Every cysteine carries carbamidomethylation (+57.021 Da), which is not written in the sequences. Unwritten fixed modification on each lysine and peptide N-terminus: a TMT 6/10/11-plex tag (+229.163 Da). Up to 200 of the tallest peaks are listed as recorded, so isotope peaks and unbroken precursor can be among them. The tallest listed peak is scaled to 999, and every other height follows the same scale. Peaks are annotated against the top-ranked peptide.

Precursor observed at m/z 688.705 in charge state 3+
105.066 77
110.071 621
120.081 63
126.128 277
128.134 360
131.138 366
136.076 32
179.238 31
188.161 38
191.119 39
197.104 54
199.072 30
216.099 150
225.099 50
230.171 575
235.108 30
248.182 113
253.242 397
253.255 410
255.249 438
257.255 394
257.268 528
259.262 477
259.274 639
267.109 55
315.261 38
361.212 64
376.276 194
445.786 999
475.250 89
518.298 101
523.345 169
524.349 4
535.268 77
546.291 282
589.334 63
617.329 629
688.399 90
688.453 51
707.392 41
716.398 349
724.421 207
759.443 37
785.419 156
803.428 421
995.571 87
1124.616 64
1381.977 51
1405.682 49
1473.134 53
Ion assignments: 376.276 y1 | 523.345 y2 | 724.421 y4 | 995.571 y7 | 1124.616 y8 | 361.212 b1 | 475.250 b2 | 546.291 b3 | 617.329 b4 | 716.398 b5 | 803.428 b6 | 535.268 b8^2 | 707.392 y4-NH3 | 785.419 b6-H2O | 518.298 a3 | 589.334 a4 | 688.399 a5 | 110.071 imm H | 120.081 imm F | 230.171 tag ion | 126.128 tag reporter | 128.134 tag reporter | 131.138 tag reporter | 524.349 y2+i
Ranked matches:
* MNAAVSHEGTLSNFK, probability 99%
PTMs: only the fixed ones; Molecular formula: C84[13C]8H148N22[15N]2O27S; Calculated mass: 2063.0876 Da; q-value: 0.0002; Organism: Mytilus galloprovincialis; Measured neutral mass: 2063.093 Da

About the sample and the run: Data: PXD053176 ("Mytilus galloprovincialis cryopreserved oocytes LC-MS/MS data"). This sample is of Mytilus galloprovincialis origin. Sample details: material: oocytes; multiplexed conditions: seawater control, DMSO 1.5 M, ethylene glycol 1.5 M, each cryoprotectant with flash freezing or monitored slow freezing; fraction: 6. Cleavage enzyme: trypsin. Acquired on LTQ Orbitrap Elite.